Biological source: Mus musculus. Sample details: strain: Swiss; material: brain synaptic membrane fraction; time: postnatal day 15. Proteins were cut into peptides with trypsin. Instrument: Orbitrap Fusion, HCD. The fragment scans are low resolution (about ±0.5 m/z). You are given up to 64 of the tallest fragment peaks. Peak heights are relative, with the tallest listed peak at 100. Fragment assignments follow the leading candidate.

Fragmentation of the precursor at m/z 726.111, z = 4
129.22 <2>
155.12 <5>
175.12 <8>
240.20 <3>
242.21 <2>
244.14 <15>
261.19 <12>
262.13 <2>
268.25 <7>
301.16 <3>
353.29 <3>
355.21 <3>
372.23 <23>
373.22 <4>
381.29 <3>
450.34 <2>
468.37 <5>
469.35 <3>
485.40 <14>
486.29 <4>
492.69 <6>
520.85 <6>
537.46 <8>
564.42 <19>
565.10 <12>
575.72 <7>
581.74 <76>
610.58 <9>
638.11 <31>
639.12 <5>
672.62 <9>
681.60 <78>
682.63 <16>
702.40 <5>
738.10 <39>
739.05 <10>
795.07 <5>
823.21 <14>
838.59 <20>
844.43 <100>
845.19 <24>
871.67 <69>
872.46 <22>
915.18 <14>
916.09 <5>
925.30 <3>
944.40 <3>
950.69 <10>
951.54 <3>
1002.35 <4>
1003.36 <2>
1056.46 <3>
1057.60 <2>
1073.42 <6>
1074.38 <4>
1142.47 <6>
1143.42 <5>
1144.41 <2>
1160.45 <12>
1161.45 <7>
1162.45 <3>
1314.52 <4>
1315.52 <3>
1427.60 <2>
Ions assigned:
175.12: y1
872.46: y8
520.85: y10(2+)
564.42: y11(2+)
638.11: y12(2+)
681.60: y13(2+)
738.10: y14(2+)
823.21: y16(2+)
871.67: y17(2+)
581.74: y17(3+)
915.18: y18(2+)
610.58: y18(3+)
950.69: y19(2+)
844.43: y26(3+)
129.22: b2
244.14: b3
372.23: b4
1002.35: b11
1073.42: b12
1160.45: b13
1314.52: b15
1427.60: b16
468.37: y4-17
355.21: b4-17
1056.46: b12-17
1142.47: b13-18
485.40: y4 or y9(2+)
373.22: b4+i
1003.36: b11+i
1057.60: b12-17+i
1074.38: b12+i
1161.45: b13+i
1315.52: b15+i
Putative peptide: AGDQPGSSSSQASPGLLSFSAPSGSRPGRR (prob. 99%)
Mods: none | Formula: C119H193N41O44 | Intensity explained: 76% | Cleavages seen: 15 of 29 | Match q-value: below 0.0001 | Precursor neutral mass: 2900.415 Da | Order taken from the database: A1-G2, P5-Q11, A21-P22, S23-R29